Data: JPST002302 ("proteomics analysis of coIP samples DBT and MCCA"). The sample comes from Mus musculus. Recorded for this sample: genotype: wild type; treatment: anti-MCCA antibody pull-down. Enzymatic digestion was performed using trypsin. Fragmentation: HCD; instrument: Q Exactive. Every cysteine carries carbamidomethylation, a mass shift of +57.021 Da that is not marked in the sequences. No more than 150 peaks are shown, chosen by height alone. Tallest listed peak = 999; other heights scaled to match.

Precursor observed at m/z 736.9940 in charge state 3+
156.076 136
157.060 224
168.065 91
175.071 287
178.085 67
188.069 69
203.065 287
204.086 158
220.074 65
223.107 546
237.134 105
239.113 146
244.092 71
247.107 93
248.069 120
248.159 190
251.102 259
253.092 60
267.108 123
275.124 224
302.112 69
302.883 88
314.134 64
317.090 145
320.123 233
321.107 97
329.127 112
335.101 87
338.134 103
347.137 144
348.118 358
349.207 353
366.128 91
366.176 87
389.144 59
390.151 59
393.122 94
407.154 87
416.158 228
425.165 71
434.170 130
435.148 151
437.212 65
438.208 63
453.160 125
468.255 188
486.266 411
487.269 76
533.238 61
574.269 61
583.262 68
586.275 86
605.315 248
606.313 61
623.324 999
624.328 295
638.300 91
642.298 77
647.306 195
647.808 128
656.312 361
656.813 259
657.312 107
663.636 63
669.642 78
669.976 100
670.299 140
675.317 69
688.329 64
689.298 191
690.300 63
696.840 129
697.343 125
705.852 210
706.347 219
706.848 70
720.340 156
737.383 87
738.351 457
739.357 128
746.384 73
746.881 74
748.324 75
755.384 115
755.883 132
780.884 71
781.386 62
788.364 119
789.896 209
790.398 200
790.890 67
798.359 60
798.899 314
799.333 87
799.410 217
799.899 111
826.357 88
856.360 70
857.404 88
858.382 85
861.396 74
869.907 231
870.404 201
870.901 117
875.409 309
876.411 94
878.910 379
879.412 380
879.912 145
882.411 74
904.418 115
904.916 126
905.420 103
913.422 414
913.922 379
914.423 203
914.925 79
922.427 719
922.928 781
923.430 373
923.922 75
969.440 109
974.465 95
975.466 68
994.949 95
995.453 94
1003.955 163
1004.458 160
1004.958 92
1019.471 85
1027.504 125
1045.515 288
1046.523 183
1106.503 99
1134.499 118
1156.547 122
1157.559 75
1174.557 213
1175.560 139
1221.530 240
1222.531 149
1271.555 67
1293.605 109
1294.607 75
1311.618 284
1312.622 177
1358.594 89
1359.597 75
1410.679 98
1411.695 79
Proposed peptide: N(deam)SYSCSVVHEGLHN(deam)HHTTK
P(correct): 0.98
Runners-up: none found
Elemental formula: C92H137N29O33S | Explained intensity: 71% | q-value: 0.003 | Precursor neutral mass: 2207.960 Da | Stretches of unproven order: N1-S2, G11-L12, H13-N14, T18-K19
Fragment assignments:
m/z 175.071: a2
m/z 203.065: b2
m/z 220.074: internal SC-CO
m/z 223.107: internal SY-CO
m/z 237.134: internal VH
m/z 239.113: internal HT
m/z 248.069: internal SC
m/z 248.159: y2
m/z 251.102: internal SY
m/z 253.092: internal HN(deam)
m/z 267.108: internal HE
m/z 275.124: internal HH
m/z 317.090: internal SCS-H2O
m/z 329.127: internal CSV-H2O
m/z 335.101: internal SCS
m/z 338.134: a3
m/z 347.137: internal CSV
m/z 348.118: b3-H2O
m/z 349.207: y3
m/z 366.128: b3
m/z 366.176: internal VHE
m/z 390.151: internal HN(deam)H
m/z 425.165: a4
m/z 434.170: internal SCSV
m/z 435.148: b4-H2O
m/z 437.212: internal HEGL
m/z 438.208: y7^2
m/z 453.160: b4
m/z 468.255: y4-H2O
m/z 486.266: y4
m/z 487.269: y4 13C
m/z 605.315: y5-H2O
m/z 606.313: y5-H2O 13C
m/z 623.324: y5
m/z 624.328: y5 13C
m/z 647.306: y11-H2O^2
m/z 647.808: y11-H2O^2 13C
m/z 656.312: y11^2
m/z 656.813: y11^2 13C
m/z 657.312: y11^2 13C2
m/z 669.642: y17^3
m/z 669.976: y17^3 13C
m/z 696.840: y12-H2O^2
m/z 697.343: y12-H2O^2 13C
m/z 705.852: y12^2
m/z 720.340: y6-H2O
m/z 755.384: y13^2
m/z 755.883: y13^2 13C
m/z 789.896: y14-H2O^2
m/z 790.398: y14-H2O^2 13C
m/z 798.899: y14^2
m/z 857.404: y7-H2O
m/z 858.382: y7-NH3
m/z 869.907: y15-H2O^2
m/z 870.404: y15-H2O^2 13C
m/z 870.901: y15-H2O^2 13C2
m/z 875.409: y7
m/z 876.411: y7 13C
m/z 878.910: y15^2
m/z 879.412: y15^2 13C
m/z 879.912: y15^2 13C2
m/z 913.422: y16-H2O^2
m/z 913.922: y16-H2O^2 13C
m/z 914.423: y16-H2O^2 13C2
m/z 914.925: y16-H2O^2 13C3
m/z 922.427: y16^2
m/z 922.928: y16^2 13C
m/z 923.430: y16^2 13C2
m/z 994.949: y17-H2O^2
m/z 995.453: y17-H2O^2 13C
m/z 1003.955: y17^2
m/z 1004.458: y17^2 13C
m/z 1004.958: y17^2 13C2
m/z 1027.504: y9-H2O
m/z 1045.515: y9
m/z 1046.523: y9 13C
m/z 1156.547: y10-H2O
m/z 1157.559: y10-H2O 13C
m/z 1174.557: y10
m/z 1175.560: y10 13C
m/z 1293.605: y11-H2O
m/z 1294.607: y11-H2O 13C
m/z 1311.618: y11
m/z 1312.622: y11 13C
m/z 1410.679: y12